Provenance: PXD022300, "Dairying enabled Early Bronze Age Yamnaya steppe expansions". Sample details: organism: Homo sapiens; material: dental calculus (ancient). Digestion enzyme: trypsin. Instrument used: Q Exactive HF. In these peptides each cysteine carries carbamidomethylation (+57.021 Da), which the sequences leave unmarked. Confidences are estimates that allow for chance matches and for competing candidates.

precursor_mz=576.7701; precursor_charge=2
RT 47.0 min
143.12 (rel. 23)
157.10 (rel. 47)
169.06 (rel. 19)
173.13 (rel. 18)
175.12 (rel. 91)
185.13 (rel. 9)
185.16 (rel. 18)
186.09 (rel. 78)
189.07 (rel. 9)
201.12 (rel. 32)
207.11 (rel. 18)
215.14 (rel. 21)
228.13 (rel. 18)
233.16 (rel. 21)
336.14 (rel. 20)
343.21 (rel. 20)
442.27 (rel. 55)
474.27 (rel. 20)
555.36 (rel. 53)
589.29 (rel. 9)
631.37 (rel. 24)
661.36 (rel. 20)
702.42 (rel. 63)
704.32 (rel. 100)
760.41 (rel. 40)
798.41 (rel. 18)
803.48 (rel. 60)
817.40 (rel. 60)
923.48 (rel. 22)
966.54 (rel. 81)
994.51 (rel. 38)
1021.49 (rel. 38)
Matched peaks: y1 175.12; y4 474.27; y5 589.29; y6 704.32; y7 817.40; y9 1021.49; b2 189.07; b3 336.14
Sequences that fit:
* MGFIDDEGLR, 0.99
Modified residues: none
Molecular formula: C49H77N13O17S
Precursor mass error: -2.1 ppm
Matched intensity: 30%
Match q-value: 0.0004
Measured neutral mass: 1151.526 Da
Residues the ladder does not order: E7-L9